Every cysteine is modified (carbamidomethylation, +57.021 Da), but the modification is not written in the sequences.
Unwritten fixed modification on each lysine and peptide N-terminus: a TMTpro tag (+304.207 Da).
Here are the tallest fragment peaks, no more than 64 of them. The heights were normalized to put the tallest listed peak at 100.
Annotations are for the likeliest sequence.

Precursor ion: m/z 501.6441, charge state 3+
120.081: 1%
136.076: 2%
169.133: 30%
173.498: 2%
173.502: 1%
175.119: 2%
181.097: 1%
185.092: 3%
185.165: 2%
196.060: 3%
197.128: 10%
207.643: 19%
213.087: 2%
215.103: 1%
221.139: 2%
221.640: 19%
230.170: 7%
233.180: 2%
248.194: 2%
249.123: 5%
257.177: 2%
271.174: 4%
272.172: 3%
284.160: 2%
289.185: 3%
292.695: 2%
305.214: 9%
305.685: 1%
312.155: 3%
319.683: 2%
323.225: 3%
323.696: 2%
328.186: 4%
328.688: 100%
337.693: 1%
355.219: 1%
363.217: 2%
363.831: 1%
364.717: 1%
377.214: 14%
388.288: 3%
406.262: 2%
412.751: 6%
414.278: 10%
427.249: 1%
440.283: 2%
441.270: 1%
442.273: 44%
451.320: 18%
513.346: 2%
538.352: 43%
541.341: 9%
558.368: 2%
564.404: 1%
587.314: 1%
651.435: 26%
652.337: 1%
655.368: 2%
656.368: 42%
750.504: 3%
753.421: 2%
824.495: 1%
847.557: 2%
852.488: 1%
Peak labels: 451.32 (y1), 538.35 (y2), 651.44 (y3), 750.50 (y4), 847.56 (y5), 442.27 (b1), 221.64 (b1²⁺), 541.34 (b2), 271.17 (b2²⁺), 656.37 (b3), 328.69 (b3²⁺), 753.42 (b4), 377.21 (b4²⁺), 852.49 (b5), 319.68 (b3-H2O²⁺), 414.28 (a1), 513.35 (a2), 824.50 (a5), 169.13 (internal-PV-CO), 185.09 (internal-DP-CO), 197.13 (internal-PV), 213.09 (internal-DP), 215.10 (internal-VD), 312.16 (internal-VDP), 305.21 (tag ion)
Matches:
  HVDPVISK (99%)
Mods: only the fixed ones; Formula: C56[13C]14H117N13[15N]4O18; Calculated mass: 1501.9114 Da; Cleavages seen: 7 of 7; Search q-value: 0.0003

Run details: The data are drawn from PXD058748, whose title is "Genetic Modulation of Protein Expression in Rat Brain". The sample was prepared from Rattus norvegicus. Recorded for this sample: material: whole brain. Proteins were subjected to digestion with trypsin. Measured on Orbitrap Fusion (HCD).